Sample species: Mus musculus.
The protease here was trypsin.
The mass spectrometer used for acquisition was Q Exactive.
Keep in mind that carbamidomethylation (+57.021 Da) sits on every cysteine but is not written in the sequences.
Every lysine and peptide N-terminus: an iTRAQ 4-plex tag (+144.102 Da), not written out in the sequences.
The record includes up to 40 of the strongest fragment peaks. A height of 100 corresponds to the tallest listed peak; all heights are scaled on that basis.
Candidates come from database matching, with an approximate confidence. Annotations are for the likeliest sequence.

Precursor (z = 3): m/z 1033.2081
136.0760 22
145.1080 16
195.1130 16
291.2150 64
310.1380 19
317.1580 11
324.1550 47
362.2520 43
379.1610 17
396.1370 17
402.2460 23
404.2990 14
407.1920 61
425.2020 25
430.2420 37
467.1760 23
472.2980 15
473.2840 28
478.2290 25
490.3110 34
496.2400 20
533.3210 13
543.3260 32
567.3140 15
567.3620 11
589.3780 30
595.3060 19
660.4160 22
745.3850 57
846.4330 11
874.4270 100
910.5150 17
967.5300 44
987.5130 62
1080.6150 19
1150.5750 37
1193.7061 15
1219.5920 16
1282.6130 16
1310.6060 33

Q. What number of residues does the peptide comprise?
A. The peptide is 26 residues long.

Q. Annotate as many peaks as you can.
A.
m/z 136.0760: immonium Y
m/z 145.1080: intact tag
m/z 195.1130: internal PP
m/z 291.2150: y1
m/z 317.1580: b2
m/z 324.1550: internal PPE
m/z 362.2520: y2
m/z 379.1610: internal GSYA
m/z 402.2460: a3
m/z 425.2020: internal PPET
m/z 430.2420: b3
m/z 472.2980: y3-H2O
m/z 473.2840: y3-NH3
m/z 490.3110: y3
m/z 496.2400: internal PPETA
m/z 543.3260: b4
m/z 589.3780: y4
m/z 595.3060: internal PPETAV
m/z 660.4160: y5
m/z 745.3850: b6
m/z 846.4330: a7
m/z 874.4270: b7
m/z 910.5150: y7
m/z 967.5300: y8
m/z 987.5130: b8
m/z 1080.6150: y9
m/z 1150.5750: b9
m/z 1193.7061: y10
m/z 1282.6130: a10
m/z 1310.6060: b10

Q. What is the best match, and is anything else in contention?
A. DGILSDEIYCPPETAVLLGSYAVQAK
Confidence: 99%

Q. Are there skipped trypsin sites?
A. The peptide contains none.